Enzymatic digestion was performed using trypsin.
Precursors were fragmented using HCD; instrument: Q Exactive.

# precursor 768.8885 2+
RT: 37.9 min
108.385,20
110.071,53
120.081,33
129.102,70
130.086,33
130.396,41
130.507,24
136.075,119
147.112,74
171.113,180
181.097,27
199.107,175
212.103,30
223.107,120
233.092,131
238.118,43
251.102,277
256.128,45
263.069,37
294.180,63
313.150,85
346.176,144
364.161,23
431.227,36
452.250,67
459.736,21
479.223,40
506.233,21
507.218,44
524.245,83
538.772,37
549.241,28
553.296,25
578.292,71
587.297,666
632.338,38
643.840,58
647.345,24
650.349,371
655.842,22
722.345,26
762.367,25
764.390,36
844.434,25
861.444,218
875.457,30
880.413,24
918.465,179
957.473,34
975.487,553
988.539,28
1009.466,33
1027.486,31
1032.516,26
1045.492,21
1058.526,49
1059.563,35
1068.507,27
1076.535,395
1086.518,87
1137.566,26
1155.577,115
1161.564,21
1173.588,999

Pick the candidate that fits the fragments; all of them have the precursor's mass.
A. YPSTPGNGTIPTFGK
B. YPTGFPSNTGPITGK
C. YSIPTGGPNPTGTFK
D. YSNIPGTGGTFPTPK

Answer: C

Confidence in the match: very strong
Fragment matches:
imm F: 120.081
y1-H2O: 129.102
y1-NH3: 130.086
imm Y: 136.075
y1: 147.112
internal-PT-CO: 171.113
internal-PT-H2O: 181.097
internal-PT: 199.107
internal-PN: 212.103
a2: 223.107
b2-H2O: 233.092
internal-PTG-H2O: 238.118
b2: 251.102
internal-PTG: 256.128
y2: 294.180
internal-NPT: 313.150
b3-H2O: 346.176
y8++: 431.227
y4: 452.250
y9++: 459.736
internal-PTGGPN: 524.245
y11++: 538.772
y5: 553.296
y12-H2O++: 578.292
y12++: 587.297
y6-H2O: 632.338
y13++: 643.840
y6: 650.349
y7: 764.390
y8: 861.444
y9: 918.465
y10-H2O: 957.473
y10: 975.487
y11-H2O: 1058.526
y11: 1076.535
y12-H2O: 1155.577
y12: 1173.588